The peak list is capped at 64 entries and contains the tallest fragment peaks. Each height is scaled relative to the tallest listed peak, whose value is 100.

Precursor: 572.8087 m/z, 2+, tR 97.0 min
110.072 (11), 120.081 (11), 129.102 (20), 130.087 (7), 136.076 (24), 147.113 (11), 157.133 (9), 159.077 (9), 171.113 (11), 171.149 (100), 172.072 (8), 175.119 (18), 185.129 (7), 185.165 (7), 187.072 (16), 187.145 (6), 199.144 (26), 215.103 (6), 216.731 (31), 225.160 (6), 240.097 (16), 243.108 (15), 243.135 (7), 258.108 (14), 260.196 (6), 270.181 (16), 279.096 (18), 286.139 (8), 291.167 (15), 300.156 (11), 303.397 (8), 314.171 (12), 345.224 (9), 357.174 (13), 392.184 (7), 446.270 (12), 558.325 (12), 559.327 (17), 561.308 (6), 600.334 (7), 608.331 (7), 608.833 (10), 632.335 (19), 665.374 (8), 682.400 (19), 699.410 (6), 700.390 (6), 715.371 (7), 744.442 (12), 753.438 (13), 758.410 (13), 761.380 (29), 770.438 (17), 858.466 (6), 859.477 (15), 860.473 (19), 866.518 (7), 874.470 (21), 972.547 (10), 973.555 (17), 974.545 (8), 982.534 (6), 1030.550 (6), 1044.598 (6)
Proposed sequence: YDLASHLGIR [very high, 99%]
Modified residues: none
Formula: C51H81N15O15
Calculated mass: 1143.6037 Da
Precursor mass error: -0.7 ppm
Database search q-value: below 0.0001
Observed mass: 1143.603 Da
Annotated peaks: 136.08: imm(Y), 682.40: y(6), 175.12: y(1), 279.10: b(2), 753.44: y(7), 110.07: imm(H), 345.22: y(3), 665.37: y(6)-NH3, 392.18: b(3), 866.52: y(8)

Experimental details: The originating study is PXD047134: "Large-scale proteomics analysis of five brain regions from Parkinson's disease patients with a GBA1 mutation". Species: Homo sapiens. Cleaved with trypsin. Instrument used: Q Exactive HF. Fragmentation used: HCD.